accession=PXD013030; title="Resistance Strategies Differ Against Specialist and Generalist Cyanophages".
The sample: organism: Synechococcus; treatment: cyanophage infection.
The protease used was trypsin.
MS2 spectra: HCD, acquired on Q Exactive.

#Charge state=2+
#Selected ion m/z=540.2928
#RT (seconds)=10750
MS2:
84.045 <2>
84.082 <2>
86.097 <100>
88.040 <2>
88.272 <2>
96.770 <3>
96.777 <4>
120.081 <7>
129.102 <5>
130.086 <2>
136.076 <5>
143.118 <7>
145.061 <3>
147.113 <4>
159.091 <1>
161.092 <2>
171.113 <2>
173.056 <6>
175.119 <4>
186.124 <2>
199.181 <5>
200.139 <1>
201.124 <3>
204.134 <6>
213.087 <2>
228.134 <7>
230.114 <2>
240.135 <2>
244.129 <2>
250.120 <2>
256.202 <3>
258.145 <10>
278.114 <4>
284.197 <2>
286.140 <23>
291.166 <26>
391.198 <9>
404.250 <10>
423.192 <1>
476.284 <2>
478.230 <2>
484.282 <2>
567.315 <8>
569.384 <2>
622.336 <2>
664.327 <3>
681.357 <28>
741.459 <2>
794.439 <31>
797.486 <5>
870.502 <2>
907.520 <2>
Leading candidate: DGLLNYISGK, 0.99
Mods: none
Formula: C48H78N12O16
Calculated monoisotopic mass: 1078.5659 Da
Precursor mass error: +4.8 ppm
Backbone bonds with an ion: 8 of 9
Precursor neutral mass: 1078.571 Da
Stretches of unproven order: D1-G2
Fragment matches: K-NH3 immonium (84.082), L/I immonium (86.097), a1 (88.040), y1-H2O (129.102), y1-NH3 (130.086), Y immonium (136.076), internal GL-CO (143.118), a2 (145.061), y1 (147.113), internal GL (171.113), b2 (173.056), y2-H2O (186.124), internal LN-CO (200.139), internal IS (201.124), y2 (204.134), internal LN (228.134), internal NY-CO (250.120), a3 (258.145), internal NY (278.114), internal GLL (284.197), b3 (286.140), y3 (291.166), internal LNY (391.198), y4 (404.250), internal NYIS (478.230), y5 (567.315), y6-NH3 (664.327), y6 (681.357), y7 (794.439), y8 (907.520)